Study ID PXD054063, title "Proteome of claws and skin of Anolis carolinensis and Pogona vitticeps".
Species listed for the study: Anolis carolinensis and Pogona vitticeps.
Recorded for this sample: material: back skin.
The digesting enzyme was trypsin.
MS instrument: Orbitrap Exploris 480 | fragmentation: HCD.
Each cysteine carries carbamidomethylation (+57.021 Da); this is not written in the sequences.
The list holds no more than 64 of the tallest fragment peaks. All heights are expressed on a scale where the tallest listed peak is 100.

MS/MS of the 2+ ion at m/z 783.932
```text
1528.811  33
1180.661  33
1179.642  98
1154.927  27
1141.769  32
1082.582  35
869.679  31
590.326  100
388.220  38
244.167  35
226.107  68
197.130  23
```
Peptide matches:
  KATSPPAGPAAATTTPK, tentative
Measured neutral mass: 1565.849 Da
Annotated peaks:
y2: 244.17
b4: 388.22
y13++: 590.33
y12: 1082.58
y13: 1179.64